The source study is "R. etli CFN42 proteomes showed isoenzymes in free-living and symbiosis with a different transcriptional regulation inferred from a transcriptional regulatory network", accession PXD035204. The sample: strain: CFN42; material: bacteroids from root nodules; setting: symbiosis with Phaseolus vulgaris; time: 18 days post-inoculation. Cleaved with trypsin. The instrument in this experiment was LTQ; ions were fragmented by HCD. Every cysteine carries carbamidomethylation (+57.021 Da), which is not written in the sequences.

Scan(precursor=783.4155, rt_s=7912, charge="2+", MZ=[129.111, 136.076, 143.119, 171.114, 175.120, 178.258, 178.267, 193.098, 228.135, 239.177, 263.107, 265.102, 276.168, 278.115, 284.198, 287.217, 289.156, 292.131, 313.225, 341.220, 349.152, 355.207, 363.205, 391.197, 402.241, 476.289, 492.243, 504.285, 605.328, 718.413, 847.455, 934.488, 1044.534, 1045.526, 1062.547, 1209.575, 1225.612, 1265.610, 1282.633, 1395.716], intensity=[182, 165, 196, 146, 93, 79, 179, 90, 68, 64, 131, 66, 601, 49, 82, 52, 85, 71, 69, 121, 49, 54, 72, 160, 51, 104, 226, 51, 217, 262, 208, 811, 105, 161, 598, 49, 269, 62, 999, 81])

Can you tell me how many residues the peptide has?
The peptide is 14 residues long.

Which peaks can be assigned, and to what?
136.076 [immonium Y] | 143.119 [a2] | 171.114 [b2] | 175.120 [y1] | 276.168 [y2] | 284.198 [b3] | 292.131 [int YQ] | 313.225 [a4] | 341.220 [b4] | 349.152 [int GYQ] | 391.197 [y3] | 476.289 [a5] | 492.243 [y4] | 504.285 [b5] | 605.328 [y5] | 718.413 [y6] | 847.455 [y7] | 934.488 [y8] | 1044.534 [y9-H2O] | 1045.526 [y9-NH3] | 1062.547 [y9] | 1225.612 [y10] | 1265.610 [y11-NH3] | 1282.633 [y11] | 1395.716 [y12]

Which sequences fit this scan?
  GLIGYQSELLTDTR: 0.99

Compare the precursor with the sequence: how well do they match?
The m/z calculates to 783.4121, so the error is +4.3 ppm.